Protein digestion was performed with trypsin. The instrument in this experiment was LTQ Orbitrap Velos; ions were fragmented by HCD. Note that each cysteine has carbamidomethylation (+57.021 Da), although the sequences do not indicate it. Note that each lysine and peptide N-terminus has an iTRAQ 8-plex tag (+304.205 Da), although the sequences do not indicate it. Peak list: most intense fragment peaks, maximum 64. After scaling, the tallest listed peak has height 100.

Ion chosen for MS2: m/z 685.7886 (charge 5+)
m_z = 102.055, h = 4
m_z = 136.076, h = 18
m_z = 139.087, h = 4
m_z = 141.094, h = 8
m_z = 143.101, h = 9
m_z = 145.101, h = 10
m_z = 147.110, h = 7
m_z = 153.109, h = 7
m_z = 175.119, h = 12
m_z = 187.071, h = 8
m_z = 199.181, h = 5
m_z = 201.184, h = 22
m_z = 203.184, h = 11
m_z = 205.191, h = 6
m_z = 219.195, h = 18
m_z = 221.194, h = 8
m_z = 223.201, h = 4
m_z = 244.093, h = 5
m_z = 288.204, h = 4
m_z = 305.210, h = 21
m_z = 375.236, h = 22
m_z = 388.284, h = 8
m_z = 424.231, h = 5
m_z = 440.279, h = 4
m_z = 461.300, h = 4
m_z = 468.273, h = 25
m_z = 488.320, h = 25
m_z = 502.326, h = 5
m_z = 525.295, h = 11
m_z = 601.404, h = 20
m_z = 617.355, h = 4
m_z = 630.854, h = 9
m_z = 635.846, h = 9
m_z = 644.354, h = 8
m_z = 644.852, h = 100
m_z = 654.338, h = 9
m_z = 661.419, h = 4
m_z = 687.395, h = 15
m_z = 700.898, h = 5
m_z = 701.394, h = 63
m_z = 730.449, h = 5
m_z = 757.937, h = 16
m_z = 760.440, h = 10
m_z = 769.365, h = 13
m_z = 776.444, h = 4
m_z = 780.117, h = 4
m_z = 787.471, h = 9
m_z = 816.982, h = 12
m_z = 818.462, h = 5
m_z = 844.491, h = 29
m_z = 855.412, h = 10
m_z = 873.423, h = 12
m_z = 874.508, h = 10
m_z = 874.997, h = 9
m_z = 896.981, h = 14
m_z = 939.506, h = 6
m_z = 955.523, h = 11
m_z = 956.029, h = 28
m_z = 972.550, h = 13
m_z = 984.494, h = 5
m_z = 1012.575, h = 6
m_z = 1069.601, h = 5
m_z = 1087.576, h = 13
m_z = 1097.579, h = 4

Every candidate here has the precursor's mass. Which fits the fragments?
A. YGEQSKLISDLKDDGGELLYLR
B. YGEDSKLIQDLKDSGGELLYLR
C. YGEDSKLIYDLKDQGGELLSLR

The peptide is YGEDSKLIYDLKDQGGELLSLR (C).

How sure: 99%
Fragment matches:
- 175.119: y1+
- 288.204: y2+
- 375.236: y3+
- 488.320: y4+
- 601.404: y5+
- 730.449: y6+
- 787.471: y7+
- 844.491: y8+
- 972.550: y9+
- 1087.576: y10+
- 760.440: y11++
- 816.982: y12++
- 874.508: y13++
- 956.029: y14++
- 1012.575: y15++
- 468.273: b1+
- 525.295: b2+
- 654.338: b3+
- 769.365: b4+
- 644.852: b6++
- 701.394: b7++
- 757.937: b8++
- 896.981: b10++
- 780.117: b12+++
- 818.462: b13+++
- 955.523: y9-NH3+
- 635.846: b6-H2O++
- 440.279: a1+
- 187.071: internal GE
- 244.093: internal DQ
- 661.419: internal DLK
- 776.444: internal DLKD
- 102.055: imm(E)
- 136.076: imm(Y)
- 305.210: whole tag
- 874.997: y13++ isotope